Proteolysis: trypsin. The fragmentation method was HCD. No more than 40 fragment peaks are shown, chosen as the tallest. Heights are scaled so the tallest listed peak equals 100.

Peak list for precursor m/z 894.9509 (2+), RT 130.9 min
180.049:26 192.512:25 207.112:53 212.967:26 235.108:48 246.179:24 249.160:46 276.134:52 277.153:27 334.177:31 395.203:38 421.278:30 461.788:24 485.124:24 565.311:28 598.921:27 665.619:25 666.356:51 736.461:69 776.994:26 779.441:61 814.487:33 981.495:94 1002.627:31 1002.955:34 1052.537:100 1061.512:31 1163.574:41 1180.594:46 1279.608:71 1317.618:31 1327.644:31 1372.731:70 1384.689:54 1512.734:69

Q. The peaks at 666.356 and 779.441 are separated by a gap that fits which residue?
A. A gap of 113.085 fits leucine or isoleucine (L/I), residue mass 113.084.

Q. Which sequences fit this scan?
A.
* LYGAGFQASDITGIYGR: 99%

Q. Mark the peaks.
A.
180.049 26 none
192.512 25 none
207.112 53 none
212.967 26 none
235.108 48 none
246.179 24 none
249.160 46 a2
276.134 52 internal FQ
277.153 27 b2
334.177 31 b3
395.203 38 y3
421.278 30 none
461.788 24 none
485.124 24 none
565.311 28 y5
598.921 27 none
665.619 25 none
666.356 51 y6
736.461 69 none
776.994 26 none
779.441 61 y7
814.487 33 none
981.495 94 y9
1002.627 31 none
1002.955 34 none
1052.537 100 y10
1061.512 31 none
1163.574 41 y11-NH3
1180.594 46 y11
1279.608 71 none
1317.618 31 none
1327.644 31 y12
1372.731 70 none
1384.689 54 y13
1512.734 69 y15

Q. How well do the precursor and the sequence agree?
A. Compared with the calculated m/z (894.9494), the error amounts to +1.7 ppm.

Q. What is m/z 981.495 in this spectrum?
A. m/z 981.495 is labelled y9, which refers to the last 9 residues (SDITGIYGR), charge 1+.

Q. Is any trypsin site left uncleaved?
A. No.